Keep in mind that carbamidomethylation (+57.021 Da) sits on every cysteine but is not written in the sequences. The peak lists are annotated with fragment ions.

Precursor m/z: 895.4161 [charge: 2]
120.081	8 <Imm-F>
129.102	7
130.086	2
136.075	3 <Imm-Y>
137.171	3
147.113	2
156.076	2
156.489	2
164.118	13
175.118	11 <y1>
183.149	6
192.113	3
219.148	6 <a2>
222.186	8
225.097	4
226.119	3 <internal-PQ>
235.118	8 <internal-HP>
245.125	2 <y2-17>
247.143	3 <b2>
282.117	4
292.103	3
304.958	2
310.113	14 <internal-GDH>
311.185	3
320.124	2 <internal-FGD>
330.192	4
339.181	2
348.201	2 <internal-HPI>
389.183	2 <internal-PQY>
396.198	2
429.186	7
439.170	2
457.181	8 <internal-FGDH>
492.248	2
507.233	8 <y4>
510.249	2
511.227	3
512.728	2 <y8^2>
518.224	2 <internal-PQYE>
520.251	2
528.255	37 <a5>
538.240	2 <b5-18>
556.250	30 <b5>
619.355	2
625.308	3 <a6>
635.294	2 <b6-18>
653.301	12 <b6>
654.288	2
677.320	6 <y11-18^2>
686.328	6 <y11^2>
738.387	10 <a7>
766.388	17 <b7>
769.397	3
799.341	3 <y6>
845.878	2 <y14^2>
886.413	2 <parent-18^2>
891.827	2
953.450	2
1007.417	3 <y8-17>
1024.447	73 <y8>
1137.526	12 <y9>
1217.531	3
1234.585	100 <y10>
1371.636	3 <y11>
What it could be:
1. VFGDHPIPQYEMNSR [99%]
Formula: C79H116N22O24S; Theoretical neutral mass: 1788.8254 Da; Precursor error: -4.3 ppm; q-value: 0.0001; Protein match: HAUS augmin-like complex subunit 1 (Haus1, Q8BHX1); Residues: 18-32; Species: Mus musculus; Residues the ladder does not order: G3-D4, P8-Q9, Y10-E11, M12-S14

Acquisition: This sample is of Mus musculus origin. Experimental condition: material: male germ cells; fraction: fraction 3. Digest: trypsin. Instrument used: Q Exactive HF. Fragmentation used: HCD.